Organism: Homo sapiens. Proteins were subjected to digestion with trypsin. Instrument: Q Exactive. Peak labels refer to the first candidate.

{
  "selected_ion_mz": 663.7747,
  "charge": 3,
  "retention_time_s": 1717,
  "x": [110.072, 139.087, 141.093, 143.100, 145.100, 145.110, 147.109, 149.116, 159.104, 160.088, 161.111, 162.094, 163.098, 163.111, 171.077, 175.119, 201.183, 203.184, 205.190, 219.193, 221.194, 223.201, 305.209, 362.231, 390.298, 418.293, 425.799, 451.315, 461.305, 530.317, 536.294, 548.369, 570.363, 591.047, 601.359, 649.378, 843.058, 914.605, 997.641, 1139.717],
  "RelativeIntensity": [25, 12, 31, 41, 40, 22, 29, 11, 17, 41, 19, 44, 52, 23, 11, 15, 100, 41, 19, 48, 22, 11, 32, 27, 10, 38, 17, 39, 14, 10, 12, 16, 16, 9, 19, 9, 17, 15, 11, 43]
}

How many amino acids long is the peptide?
10 amino acid residues.

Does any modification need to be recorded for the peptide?
Yes: an iTRAQ 8-plex tag on the N-terminus, an iTRAQ 8-plex tag on K2 and an iTRAQ 8-plex tag on K10.

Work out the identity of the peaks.
y1 at 451.315, y2 at 548.369, y5 at 914.605, y8 at 1139.717, y8++ at 570.363, b1 at 418.293, b2++ at 425.799, a1 at 390.298, tag ion at 305.209

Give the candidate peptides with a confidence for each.
[+304.2054]-LK[+304.2054]PGAPLRPK[+304.2054]
Confidence: very strong, 99%

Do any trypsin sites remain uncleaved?
Zero.

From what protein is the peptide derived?
Filamin-A (FLNA, P21333), residues 269 to 278.

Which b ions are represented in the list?
b1 and b2.